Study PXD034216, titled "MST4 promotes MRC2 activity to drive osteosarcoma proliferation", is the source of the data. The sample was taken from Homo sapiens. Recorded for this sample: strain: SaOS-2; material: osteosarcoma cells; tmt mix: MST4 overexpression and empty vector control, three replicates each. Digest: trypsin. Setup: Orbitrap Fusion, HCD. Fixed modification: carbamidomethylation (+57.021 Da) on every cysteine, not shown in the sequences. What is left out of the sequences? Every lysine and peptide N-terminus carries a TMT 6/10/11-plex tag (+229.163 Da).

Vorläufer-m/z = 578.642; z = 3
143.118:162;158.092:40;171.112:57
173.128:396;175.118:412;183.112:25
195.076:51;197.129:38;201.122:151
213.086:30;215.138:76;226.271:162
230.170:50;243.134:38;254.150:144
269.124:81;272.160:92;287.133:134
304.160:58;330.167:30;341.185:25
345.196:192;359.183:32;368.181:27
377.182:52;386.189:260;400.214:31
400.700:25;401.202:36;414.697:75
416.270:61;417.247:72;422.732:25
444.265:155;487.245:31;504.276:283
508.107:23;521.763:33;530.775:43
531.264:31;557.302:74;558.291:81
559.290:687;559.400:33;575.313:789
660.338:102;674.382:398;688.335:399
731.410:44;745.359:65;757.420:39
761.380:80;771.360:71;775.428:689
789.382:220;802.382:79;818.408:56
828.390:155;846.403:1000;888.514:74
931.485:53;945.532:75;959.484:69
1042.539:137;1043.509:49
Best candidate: DVDETGITVASLER, 99%
Mods: only the fixed ones
Molecular formula: C70[13C]4H125N18[15N]O28
Theoretical neutral mass: 1732.9046 Da
Bond coverage: 13 of 13
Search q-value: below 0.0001
Source protein: Zinc finger CCCH domain-containing protein 15 (ZC3H15, Q8WU90)
Protein positions: 341-354
Marked peaks: 175.118 y1; 304.160 y2; 417.247 y3; 504.276 y4; 575.313 y5; 674.382 y6; 775.428 y7; 888.514 y8; 945.532 y9; 345.196 b1; 444.265 b2; 559.290 b3; 688.335 b4; 789.382 b5; 846.403 b6; 959.484 b7; 158.092 y1-NH3; 287.133 y2-NH3; 400.214 y3-NH3; 487.245 y4-NH3; 557.302 y5-H2O; 558.291 y5-NH3; 757.420 y7-H2O; 828.390 b6-H2O; 416.270 a2; 660.338 a4; 761.380 a5; 818.408 a6; 931.485 a7; 143.118 GI-CO internal; 171.112 GI internal; 173.128 TV-CO internal; 183.112 TV-H2O internal; 197.129 IT-H2O internal; 201.122 TV internal; 215.138 IT internal; 243.134 LE internal; 254.150 TGI-H2O internal; 272.160 TGI internal; 330.167 SLE internal; 401.202 ETGI internal; 230.170 whole tag